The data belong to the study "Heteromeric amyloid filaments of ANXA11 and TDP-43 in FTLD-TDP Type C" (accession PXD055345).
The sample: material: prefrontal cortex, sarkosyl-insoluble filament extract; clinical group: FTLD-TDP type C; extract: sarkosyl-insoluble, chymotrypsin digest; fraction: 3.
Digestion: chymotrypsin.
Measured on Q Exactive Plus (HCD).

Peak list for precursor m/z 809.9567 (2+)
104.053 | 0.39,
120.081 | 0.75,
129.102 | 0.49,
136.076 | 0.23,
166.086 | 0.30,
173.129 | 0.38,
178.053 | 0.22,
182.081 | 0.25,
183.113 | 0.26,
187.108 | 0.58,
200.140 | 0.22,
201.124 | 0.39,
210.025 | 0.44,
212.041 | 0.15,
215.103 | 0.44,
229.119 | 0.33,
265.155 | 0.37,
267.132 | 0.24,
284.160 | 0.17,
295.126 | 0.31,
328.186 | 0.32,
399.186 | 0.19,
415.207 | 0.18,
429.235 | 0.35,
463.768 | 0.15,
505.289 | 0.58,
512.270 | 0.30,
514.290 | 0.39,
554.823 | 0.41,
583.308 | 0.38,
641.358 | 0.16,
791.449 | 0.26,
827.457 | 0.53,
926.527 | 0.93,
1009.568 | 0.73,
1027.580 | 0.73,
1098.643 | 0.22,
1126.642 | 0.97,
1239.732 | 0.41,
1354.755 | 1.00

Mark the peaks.
120.081 imm. F, 166.086 y1, 173.129 int VT-CO, 183.113 int VT-H2O, 187.108 int SV, 201.124 int VT, 215.103 int DV, 229.119 int DL, 265.155 y2, 328.186 int VID, 429.235 int TVID, 463.768 b8²⁺, 505.289 b9-H2O²⁺, 514.290 b9²⁺, 554.823 b10-H2O²⁺, 641.358 b5, 827.457 b7, 926.527 b8, 1009.568 b9-H2O, 1027.580 b9, 1098.643 a10, 1126.642 b10, 1239.732 b11, 1354.755 b12

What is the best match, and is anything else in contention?
#1 [+42.0106]-TDLLRSVVTVIDVF	confident

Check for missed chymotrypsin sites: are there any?
Yes: after L3 and L4 (2 in all).

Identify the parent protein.
Filaggrin-2 (FLG2, Q5D862), residues 2 to 15.

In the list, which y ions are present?
y1 and y2.

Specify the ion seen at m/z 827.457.
The peak at m/z 827.457 is b7: the first 7 residues (TDLLRSV), charge 1+.